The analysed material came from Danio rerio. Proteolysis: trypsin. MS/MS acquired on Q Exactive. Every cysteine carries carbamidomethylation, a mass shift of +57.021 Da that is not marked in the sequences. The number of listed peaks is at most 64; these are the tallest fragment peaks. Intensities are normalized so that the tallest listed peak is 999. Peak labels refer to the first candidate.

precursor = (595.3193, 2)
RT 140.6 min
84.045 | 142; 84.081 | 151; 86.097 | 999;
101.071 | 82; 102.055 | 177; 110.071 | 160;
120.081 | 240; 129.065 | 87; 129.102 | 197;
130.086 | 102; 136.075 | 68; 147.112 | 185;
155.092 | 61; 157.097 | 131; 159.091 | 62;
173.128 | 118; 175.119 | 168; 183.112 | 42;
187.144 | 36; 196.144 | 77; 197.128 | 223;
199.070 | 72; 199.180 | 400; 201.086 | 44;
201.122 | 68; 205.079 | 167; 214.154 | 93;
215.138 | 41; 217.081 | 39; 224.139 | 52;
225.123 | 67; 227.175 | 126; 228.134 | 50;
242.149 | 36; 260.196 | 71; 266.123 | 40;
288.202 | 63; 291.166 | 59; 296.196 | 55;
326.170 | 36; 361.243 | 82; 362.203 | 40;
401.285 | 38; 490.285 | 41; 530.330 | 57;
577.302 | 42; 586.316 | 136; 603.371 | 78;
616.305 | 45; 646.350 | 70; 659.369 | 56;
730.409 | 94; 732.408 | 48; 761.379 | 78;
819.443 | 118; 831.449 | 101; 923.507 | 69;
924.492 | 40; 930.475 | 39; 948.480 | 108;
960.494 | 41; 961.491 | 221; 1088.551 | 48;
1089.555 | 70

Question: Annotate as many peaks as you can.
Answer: 147.11 = y1 +K; 260.20 = y2 +L; 361.24 = y3 +T; 490.29 = y4 +E; 603.37 = y5 +L; 732.41 = y6 +E; 819.44 = y7 +S; 948.48 = y8 +E; 242.15 = b2 +QL; 129.10 = y1-H2O; 130.09 = y1-NH3; 930.48 = y8-H2O; 224.14 = b2-H2O; 225.12 = b2-NH3; 101.07 = a1; 214.15 = a2; 586.32 = prec-H2O²⁺; 84.05 = imm(E-H2O); 84.08 = imm(K-NH3); 86.10 = imm(L/I); 102.06 = imm(E)

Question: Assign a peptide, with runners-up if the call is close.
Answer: QLESELETLK - confident
Further peaks fit a co-eluting peptide: VGAETAEELIR, 2+, precursor 594.32. Ions: 157.10 = b2; 175.12 = y1; 228.13 = b3; 288.20 = y2; 401.29 = y3; 530.33 = y4; 659.37 = y5; 730.41 = y6; 831.45 = y7; 960.49 = y8; 1088.55 = y10